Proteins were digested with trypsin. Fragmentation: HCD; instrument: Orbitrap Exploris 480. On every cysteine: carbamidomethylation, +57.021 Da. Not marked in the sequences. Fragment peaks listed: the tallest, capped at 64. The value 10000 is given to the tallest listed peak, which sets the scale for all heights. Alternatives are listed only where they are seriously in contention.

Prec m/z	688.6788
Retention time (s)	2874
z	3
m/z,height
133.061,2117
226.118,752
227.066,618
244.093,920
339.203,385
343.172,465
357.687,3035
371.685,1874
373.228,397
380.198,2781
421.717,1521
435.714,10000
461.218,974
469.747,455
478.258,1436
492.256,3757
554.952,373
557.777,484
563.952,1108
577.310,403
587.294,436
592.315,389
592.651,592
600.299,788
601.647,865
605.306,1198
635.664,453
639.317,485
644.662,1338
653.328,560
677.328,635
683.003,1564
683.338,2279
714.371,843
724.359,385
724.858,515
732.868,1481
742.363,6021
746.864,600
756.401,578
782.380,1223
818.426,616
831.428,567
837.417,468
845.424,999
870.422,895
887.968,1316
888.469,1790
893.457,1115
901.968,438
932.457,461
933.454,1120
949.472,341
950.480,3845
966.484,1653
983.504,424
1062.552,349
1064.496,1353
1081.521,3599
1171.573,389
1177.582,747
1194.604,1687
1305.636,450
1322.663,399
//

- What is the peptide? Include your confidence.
  ADRVYHQLMGHRPQLEN (confidence 99%)

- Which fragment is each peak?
  y1 133.061, internal-PQ 226.118, y2-H2O 244.093, internal-PQL 339.203, b3 343.172, b6++ 371.685, b7++ 435.714, b8++ 492.256, b9++ 557.777, a5 577.310, b5-H2O 587.294, y5 600.299, b5 605.306, y11-NH3++ 653.328, precursor-NH3+++ 683.003, precursor-NH3+++ M+1 683.338, a6 714.371, b6-H2O 724.359, b12++ 732.868, b6 742.363, y6 756.401, b14++ 845.424, b7 870.422, y7 893.457, b15++ 901.968, y8-NH3 933.454, y8 950.480, b16++ 966.484, b8 983.504, y9-NH3 1064.496, y9 1081.521, b10 1171.573, y10-NH3 1177.582, y10 1194.604, y11-NH3 1305.636, y11 1322.663

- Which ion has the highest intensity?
  Assignment for m/z 435.714: b7++, i.e. the first 7 residues (ADRVYHQ), charge 2+.

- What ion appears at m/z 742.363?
  The peak at m/z 742.363 comes from b6, that is, the first 6 residues (ADRVYH), charge 1+.

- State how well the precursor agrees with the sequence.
  Calculation gives m/z 688.6779, hence an error of +1.3 ppm.